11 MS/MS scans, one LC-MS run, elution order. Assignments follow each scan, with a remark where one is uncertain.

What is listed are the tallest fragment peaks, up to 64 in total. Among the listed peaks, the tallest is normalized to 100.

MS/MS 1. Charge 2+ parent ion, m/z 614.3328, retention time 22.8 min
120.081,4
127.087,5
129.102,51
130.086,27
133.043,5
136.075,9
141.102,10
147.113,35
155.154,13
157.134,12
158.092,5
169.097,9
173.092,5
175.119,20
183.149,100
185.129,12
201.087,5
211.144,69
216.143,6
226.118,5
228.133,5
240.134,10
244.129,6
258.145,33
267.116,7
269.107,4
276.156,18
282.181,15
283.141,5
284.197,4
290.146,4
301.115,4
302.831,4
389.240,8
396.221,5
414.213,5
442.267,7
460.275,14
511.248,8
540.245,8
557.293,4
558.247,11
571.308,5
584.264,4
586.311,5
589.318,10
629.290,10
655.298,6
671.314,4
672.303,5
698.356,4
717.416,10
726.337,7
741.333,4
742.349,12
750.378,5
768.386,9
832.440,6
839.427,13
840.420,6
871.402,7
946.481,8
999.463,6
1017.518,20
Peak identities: 183.149 a_2; 211.144 b_2; 129.102 y_1-H2O; 147.113 y_1; 258.145 y_2-H2O; 130.086 y_1-NH3; 1017.518 y_9; 276.156 y_2; 282.181 b_3; 460.275 y_4; 839.427 b_8; 157.134 internal AI-CO; 185.129 internal AI; 717.416 y_6; 589.318 y_5; 768.386 b_7; 946.481 y_8; 511.248 b_5; 389.240 y_3; 442.267 y_4-H2O; 832.440 y_7; 244.129 internal DK; 750.378 b_7-H2O; 173.092 internal EA-CO; 396.221 b_4; 571.308 y_5-H2O; 201.087 internal EA; 301.115 internal AND
Candidates:
#1 [Delta:H(2)C(2)]-LAANDKEAIEK | strong

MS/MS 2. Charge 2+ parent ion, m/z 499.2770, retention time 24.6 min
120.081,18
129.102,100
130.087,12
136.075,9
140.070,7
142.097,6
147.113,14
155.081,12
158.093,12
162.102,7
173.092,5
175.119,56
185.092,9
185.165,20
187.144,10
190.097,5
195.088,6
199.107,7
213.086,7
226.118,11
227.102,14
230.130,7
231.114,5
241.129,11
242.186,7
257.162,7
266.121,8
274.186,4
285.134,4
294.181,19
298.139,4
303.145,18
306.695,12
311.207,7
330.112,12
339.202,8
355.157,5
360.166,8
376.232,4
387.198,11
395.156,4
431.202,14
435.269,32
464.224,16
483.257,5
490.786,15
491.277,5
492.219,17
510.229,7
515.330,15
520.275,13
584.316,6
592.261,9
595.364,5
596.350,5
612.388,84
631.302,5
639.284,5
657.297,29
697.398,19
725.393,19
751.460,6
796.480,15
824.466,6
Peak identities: 657.297 y_6; 185.165 a_2; 303.145 y_2; 120.081 F immonium; 431.202 y_4; 339.202 b_7-H2O^2+; 360.166 y_3; 639.284 y_6-H2O; 285.134 y_2-H2O
Candidates:
#1 VLKPEAGHF | moderate

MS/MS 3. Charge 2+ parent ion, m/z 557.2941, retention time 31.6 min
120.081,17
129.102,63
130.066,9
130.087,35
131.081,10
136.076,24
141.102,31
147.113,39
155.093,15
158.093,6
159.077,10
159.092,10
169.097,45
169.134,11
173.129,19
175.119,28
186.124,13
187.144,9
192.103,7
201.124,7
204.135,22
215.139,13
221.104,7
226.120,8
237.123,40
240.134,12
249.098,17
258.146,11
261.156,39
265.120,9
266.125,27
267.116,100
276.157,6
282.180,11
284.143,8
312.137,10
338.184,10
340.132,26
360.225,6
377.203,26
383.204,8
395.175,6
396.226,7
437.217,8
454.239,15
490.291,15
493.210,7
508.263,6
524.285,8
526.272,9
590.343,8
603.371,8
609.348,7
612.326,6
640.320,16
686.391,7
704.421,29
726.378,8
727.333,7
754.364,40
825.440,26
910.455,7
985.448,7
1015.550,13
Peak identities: 129.102 y_1-H2O; 754.364 b_6; 261.156 y_3; 147.113 y_1; 130.087 y_1-NH3; 204.135 y_2; 640.320 b_5; 454.239 b_4; 186.124 y_2-H2O; 159.092 W immonium; 383.204 b_3; 437.217 b_4-NH3; 910.455 b_8; 360.225 y_4; 612.326 a_5
Candidates:
#1 [Delta:H(2)C(2)]-RAEAWNVGGK | moderate

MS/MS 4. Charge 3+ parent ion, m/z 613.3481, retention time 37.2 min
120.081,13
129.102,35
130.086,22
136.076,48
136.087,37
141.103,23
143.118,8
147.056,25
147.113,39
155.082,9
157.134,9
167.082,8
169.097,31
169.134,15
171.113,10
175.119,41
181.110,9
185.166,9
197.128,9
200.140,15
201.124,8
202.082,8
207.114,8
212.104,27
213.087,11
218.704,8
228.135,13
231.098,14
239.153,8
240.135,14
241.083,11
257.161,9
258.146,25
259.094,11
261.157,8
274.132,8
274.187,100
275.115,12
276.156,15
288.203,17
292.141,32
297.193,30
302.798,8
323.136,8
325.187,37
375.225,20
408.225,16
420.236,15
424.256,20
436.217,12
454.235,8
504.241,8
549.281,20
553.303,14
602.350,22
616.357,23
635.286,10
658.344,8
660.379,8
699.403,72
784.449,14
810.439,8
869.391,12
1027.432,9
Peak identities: 699.403 y_7; 147.113 y_1; 136.087 a_1; 325.187 internal PGGI; 129.102 y_1-H2O; 292.141 b_2; 212.104 internal PGG; 258.146 y_2-H2O; 616.357 b_5; 602.350 y_6; 130.086 y_1-NH3; 424.256 internal PGGIV; 375.225 y_3; 420.236 b_3; 276.156 y_2; 553.303 internal PGGIVE; 784.449 b_7; 228.135 internal GGI; 275.115 b_2-NH3; 274.132 b_2-H2O; 810.439 y_8-NH3
Candidates:
#1 [Delta:H(2)C(2)]-HQKPVPALNQPGGIVEK | strong

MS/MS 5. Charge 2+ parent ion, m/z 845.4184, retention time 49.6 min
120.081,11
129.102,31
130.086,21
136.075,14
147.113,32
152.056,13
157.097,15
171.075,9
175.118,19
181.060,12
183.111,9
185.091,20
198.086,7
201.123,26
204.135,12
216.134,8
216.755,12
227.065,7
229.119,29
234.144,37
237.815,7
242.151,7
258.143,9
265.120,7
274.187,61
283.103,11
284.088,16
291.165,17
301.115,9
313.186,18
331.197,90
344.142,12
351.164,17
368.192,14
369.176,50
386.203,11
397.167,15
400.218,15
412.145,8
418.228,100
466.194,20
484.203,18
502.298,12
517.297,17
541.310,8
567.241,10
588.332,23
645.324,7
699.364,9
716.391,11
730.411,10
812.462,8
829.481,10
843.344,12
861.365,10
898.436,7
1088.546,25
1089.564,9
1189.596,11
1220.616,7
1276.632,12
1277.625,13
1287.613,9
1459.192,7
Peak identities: 418.228 y_4; 331.197 y_3; 234.144 y_2; 147.113 y_1; 129.102 y_1-H2O; 229.119 internal DI; 201.123 internal LS; 1088.546 y_11; 588.332 y_6; 130.086 y_1-NH3; 185.091 internal SP; 484.203 b_5-NH3; 313.186 y_3-H2O; 517.297 y_5; 284.088 b_3-NH3; 157.097 internal SP-CO; 397.167 b_4-NH3; 400.218 y_4-H2O; 1277.625 y_13 isotope; 843.344 b_9-H2O; 1276.632 y_13; 386.203 internal QAVS; 283.103 b_3-H2O; 716.391 y_7; 1189.596 y_12; 829.481 y_8; 861.365 b_9; 183.111 internal LS-H2O; 301.115 b_3; 258.143 internal GLS; 699.364 y_7-NH3; 216.134 y_2-H2O; 812.462 y_8-NH3; 227.065 b_2-NH3; 242.151 internal IQ
Candidates:
#1 QN[Deamidated]GLSTGSDIQAVSPSK | strong

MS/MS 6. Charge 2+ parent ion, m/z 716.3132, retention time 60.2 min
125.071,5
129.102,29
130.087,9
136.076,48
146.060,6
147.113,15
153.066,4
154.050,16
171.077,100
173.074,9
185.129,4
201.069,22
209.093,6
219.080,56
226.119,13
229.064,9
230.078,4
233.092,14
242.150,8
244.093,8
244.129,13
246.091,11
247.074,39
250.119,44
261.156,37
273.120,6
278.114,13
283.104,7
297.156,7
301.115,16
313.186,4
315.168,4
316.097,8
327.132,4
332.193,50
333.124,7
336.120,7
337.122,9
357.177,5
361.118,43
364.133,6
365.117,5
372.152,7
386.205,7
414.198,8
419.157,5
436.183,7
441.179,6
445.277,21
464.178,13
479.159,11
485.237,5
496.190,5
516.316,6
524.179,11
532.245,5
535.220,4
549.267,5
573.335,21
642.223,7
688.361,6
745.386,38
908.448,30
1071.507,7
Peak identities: 219.080 a_2; 332.193 y_3; 136.076 Y immonium; 250.119 internal NY-CO; 361.118 b_3; 247.074 b_2; 745.386 y_8; 261.156 y_2; 908.448 y_9; 129.102 y_1-H2O; 445.277 y_4; 573.335 y_6; 301.115 internal GDGA; 147.113 y_1; 244.129 y_2-NH3; 278.114 internal NY; 524.179 b_4; 246.091 internal MN; 229.064 b_2-H2O; 130.087 y_1-NH3; 242.150 internal GAI; 244.093 internal DGA; 333.124 a_3; 1071.507 y_10; 336.120 internal YGD; 441.179 internal NYY; 516.316 y_5; 688.361 y_7; 357.177 internal DGAI; 496.190 a_4; 313.186 internal GAIA; 315.168 y_3-NH3; 230.078 internal GDG; 185.129 internal AI; 327.132 internal YY
Candidates:
#1 N[Deamidated]MNYYGDGAIANK | strong
#2 NMN[Deamidated]YYGDGAIANK | very weak

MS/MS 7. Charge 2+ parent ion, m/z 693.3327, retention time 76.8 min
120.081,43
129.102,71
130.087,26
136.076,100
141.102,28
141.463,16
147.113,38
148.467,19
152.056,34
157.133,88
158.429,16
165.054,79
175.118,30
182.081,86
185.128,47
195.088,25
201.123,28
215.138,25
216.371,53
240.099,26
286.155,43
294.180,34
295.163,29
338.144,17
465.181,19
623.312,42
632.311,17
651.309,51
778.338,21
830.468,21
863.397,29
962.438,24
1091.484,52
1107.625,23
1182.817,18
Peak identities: 136.076 Y immonium; 157.133 a_2; 182.081 y_1; 1091.484 b_10; 651.309 b_6; 185.128 b_2; 623.312 a_6; 295.163 y_2; 863.397 b_8; 338.144 internal EAH
Candidates:
#1 ALEEAHPDVELY | strong

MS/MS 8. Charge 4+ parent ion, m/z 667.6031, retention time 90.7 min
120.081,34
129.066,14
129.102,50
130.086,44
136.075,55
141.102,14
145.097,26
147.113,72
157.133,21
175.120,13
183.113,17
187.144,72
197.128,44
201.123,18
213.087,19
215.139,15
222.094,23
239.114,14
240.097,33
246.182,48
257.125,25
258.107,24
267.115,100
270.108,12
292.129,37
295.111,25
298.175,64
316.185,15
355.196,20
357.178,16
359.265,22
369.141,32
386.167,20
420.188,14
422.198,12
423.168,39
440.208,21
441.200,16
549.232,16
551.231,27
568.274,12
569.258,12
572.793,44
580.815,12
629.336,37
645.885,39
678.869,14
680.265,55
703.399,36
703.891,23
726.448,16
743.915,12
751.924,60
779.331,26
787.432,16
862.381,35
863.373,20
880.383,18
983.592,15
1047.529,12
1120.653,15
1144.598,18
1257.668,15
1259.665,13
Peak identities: 267.115 a_2; 187.144 internal TI-CO; 147.113 y_1; 298.175 internal TIT-H2O; 751.924 y_14^2+; 136.075 Y immonium; 680.265 b_5; 129.102 y_1-H2O; 246.182 y_2; 197.128 internal TI-H2O; 130.086 y_1-NH3; 423.168 b_3; 645.885 y_12^2+; 292.129 internal YQ; 703.399 y_13^2+; 862.381 b_7-H2O; 240.097 internal QE-H2O; 551.231 b_4; 779.331 b_6; 257.125 internal QQ; 295.111 b_2; 258.107 internal QE; 359.265 y_3; 386.167 internal QQE; 213.087 internal PN[Deamidated]; 880.383 b_7; 201.123 internal VT; 183.113 internal VT-H2O; 549.232 internal YQQE; 726.448 y_7; 357.178 internal QEV; 787.432 y_15^2+; 1120.653 y_10; 316.185 internal TIT; 983.592 y_9; 215.139 internal TI; 239.114 internal HT; 420.188 internal YQQ; 1259.665 y_23-H2O^2+; 270.108 internal PN[Deamidated]G
Candidates:
#1 MYQQEVTITAPN[Deamidated]GLHTRPAAQLVK | very strong

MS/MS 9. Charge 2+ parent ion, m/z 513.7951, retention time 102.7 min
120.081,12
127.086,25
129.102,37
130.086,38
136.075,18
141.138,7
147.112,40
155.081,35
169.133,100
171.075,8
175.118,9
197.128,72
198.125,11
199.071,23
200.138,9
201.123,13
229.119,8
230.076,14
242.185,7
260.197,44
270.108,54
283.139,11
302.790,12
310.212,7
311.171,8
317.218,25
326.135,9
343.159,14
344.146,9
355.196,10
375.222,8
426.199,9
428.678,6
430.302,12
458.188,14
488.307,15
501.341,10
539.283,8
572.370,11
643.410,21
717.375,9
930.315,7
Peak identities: 169.133 a_2; 197.128 b_2; 260.197 y_2; 147.112 y_1; 130.086 y_1-NH3; 129.102 y_1-H2O; 488.307 y_4; 230.076 internal ND; 343.159 internal LND; 458.188 internal NDLD; 201.123 internal DL-CO; 717.375 y_6; 344.146 internal DLD; 539.283 b_5; 375.222 y_3; 229.119 internal DL; 242.185 y_2-H2O; 310.212 b_3
Candidates:
#1 [Delta:H(2)C(2)]-LGLNDLDLK | strong

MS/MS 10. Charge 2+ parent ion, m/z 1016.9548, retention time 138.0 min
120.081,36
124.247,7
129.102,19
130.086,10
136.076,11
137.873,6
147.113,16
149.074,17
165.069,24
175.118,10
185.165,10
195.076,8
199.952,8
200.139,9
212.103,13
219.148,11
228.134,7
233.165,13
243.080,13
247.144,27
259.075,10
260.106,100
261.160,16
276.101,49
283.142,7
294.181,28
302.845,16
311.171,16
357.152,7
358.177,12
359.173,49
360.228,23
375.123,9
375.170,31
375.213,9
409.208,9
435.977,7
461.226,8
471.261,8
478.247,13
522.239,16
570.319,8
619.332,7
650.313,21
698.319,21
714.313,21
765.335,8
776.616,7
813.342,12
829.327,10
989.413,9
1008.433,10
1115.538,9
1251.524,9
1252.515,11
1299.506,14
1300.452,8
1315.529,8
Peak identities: 260.106 b_2; 359.173 b_3; 120.081 F immonium; 294.181 y_2; 360.228 internal VFL; 650.313 y_6-CH4SO; 714.313 y_6; 129.102 y_1-H2O; 147.113 y_1; 243.080 b_2-NH3; 130.086 y_1-NH3; 1008.433 precursor-NH3^2+; 409.208 y_3; 619.332 b_5
Candidates:
#1 MQVFLVGGEENN[Deamidated]GTM[Oxidation]DFK | moderate

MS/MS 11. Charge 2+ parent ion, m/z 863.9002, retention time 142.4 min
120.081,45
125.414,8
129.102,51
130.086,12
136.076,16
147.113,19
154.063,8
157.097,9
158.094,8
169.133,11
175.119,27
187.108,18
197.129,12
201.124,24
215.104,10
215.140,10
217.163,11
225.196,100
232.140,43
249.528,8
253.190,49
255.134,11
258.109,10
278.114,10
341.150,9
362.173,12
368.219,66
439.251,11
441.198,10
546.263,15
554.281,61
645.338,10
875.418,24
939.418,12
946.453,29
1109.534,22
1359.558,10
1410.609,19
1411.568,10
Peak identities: 225.196 a_2; 368.219 b_3; 554.281 b_5; 253.190 b_2; 946.453 y_9-CH4SO; 175.119 y_1; 875.418 y_8-CH4SO; 1410.609 y_13-CH4SO; 187.108 internal VS; 136.076 Y immonium; 546.263 y_5-CH4SO; 939.418 y_8; 439.251 b_4; 158.094 y_1-NH3
Candidates:
#1 [Delta:H(2)C(2)]-ILDADYATEVSNM[Oxidation]SR | weak

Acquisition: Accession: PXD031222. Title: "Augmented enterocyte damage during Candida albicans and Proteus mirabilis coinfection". Species listed for the study: Candida albicans and Proteus mirabilis HI4320. The protein sample was treated with trypsin for digestion. Instrument used: Q Exactive HF.